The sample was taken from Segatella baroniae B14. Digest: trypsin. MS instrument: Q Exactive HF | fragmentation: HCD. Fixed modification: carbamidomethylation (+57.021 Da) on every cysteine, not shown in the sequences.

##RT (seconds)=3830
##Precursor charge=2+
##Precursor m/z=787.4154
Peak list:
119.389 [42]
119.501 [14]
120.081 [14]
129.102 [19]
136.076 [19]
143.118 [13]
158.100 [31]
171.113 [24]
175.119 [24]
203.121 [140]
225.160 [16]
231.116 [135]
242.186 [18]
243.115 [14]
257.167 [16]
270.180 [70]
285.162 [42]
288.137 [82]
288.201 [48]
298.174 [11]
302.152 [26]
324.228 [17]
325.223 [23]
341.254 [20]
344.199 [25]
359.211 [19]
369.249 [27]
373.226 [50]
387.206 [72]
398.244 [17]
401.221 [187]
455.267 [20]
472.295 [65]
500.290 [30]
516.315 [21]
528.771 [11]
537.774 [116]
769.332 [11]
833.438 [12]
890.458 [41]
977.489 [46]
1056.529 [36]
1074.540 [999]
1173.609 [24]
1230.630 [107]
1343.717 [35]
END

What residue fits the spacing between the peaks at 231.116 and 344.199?
Gap 113.083: leucine or isoleucine (L/I), residue mass 113.084.

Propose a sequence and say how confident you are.
MVIGVPSGSTEVELR - 0.99

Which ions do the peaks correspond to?
y10	1074.540
b4	401.221
a2	203.121
b2	231.116
y10^2	537.774
y12	1230.630
VIG internal	270.180
a5	472.295
a4	373.226
y2	288.201
y9	977.489
y8	890.458
y10-18	1056.529
y13	1343.717
b5	500.290
VIGV internal	369.249
b3	344.199
y11	1173.609
y1	175.119
IG internal	171.113
y4	516.315
IG-28 internal	143.118
y7	833.438
y10-18^2	528.771

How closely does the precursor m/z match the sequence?
-1.2 ppm, based on a calculated m/z of 787.4163.

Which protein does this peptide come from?
Cell shape-determining protein MreB (mreB, D8DZZ5), residues 103 to 117.

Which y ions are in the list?
y1, y2, y4, y7, y8, y9, y10, y11, y12 and y13.

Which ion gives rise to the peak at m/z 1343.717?
The ion y13 accounts for m/z 1343.717: the last 13 residues (IGVPSGSTEVELR), charge 1+.